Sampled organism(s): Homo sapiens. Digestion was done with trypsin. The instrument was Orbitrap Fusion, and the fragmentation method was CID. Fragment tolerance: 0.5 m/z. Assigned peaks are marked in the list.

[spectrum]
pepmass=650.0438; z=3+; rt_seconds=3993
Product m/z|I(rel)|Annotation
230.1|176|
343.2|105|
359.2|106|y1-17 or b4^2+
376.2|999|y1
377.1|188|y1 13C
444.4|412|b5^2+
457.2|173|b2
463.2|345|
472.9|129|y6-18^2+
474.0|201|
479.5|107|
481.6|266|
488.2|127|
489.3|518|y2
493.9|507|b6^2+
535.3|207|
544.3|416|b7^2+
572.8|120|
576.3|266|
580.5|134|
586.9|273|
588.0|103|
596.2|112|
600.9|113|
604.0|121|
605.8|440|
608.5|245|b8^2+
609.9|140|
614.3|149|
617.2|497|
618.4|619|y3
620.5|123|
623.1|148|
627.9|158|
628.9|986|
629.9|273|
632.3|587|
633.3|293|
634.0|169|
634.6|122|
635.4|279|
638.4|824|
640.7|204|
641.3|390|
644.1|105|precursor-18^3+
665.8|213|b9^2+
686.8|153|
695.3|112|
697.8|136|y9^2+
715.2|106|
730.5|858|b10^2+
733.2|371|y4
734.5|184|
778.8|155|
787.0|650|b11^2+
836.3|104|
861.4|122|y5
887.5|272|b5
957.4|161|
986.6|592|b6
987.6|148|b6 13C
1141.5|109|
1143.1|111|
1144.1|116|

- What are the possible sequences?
  (+229.16)-NLPYK(+42.01)VTQDELK(+229.16) (very high, 99%)

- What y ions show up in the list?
  y1, y2, y3, y4, y5 and y9.

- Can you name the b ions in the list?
  b2, b5, b6, b7, b8, b9, b10 and b11.

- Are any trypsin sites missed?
  No site was missed.